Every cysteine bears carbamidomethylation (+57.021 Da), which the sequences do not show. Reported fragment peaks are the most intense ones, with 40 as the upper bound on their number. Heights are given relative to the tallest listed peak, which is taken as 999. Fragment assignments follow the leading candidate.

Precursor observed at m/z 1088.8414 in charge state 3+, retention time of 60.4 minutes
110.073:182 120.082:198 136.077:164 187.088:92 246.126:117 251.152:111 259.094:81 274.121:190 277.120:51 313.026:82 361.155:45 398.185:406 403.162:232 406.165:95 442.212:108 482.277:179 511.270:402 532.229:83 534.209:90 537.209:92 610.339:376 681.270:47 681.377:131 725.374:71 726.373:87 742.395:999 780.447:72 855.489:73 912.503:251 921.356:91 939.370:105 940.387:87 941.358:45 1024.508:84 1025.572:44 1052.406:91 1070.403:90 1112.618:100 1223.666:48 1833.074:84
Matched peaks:
482.28 → y4
742.40 → y6 +PY
855.49 → y7 +I
912.50 → y8 +G
1025.57 → y9 +L
1112.62 → y10 +S
274.12 → b2 +SW
403.16 → b3 +E
534.21 → b4 +M
681.27 → b5 +F
939.37 → b7 +EE
1070.40 → b8 +M
725.37 → y6-NH3
1223.67 → y11-NH3
921.36 → b7-H2O
1052.41 → b8-H2O
246.13 → a2
251.15 → internal-HI
259.09 → internal-EE
277.12 → internal-FE
398.19 → internal-PYH
406.17 → internal-FEE
511.27 → internal-IPYH
537.21 → internal-EMFE
610.34 → internal-PYHIV
110.07 → Imm-H
120.08 → Imm-F
136.08 → Imm-Y
Assignment: SWEMFEEMITTAEEFYQSLGIPYHIVN (fairly confident, 90%)
Modified residues: none | Chemical formula: C150H214N32O46S2 | Calculated monoisotopic mass: 3263.4831 Da | Matched intensity: 83% | Order taken from the database: S1-W2, I9-Q17, P22-Y23, H24-N27

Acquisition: In terms of species, the sample is from Homo sapiens. Dissociation method: HCD.